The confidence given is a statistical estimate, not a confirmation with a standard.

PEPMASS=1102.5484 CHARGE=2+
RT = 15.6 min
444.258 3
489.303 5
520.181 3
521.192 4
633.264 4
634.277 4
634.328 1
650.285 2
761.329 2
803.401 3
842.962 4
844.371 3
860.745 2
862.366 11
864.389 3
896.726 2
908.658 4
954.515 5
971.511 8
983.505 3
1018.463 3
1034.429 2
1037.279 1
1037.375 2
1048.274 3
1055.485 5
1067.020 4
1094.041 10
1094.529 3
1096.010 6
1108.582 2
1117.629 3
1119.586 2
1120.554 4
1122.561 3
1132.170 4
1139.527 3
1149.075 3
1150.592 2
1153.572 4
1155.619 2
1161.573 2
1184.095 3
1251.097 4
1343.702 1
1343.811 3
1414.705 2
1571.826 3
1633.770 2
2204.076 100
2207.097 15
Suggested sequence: DM(ox)WALQTPTELEGNITQIK
Confidence in the match: high
Modified residues: oxidation on M2
Calculated mass: 2203.0831 Da
Precursor error: -0.4 ppm
Backbone bonds with an ion: 6 of 18
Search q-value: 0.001
Protein match: Intraflagellar transport protein 140 homolog (Ift140, E9PY46)
Location: 367-385
Taxon: Mus musculus
Measured neutral mass: 2203.082 Da
Assigned peaks: 489.303 = y4 | 520.181 = b4 | 633.264 = b5 | 761.329 = b6 | 842.962 = y15++ | 844.371 = b7-H2O | 862.366 = b7 | 971.511 = y17++ | 1094.041 = precursor-NH3++ | 1571.826 = y14 | 2204.076 = precursor

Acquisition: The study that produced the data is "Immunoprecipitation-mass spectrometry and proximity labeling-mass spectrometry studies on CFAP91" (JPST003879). The biological source of the sample is Mus musculus. Conditions of this sample: method: nanoLC-MS/MS, timsTOF Pro. The protein sample was treated with trypsin for digestion.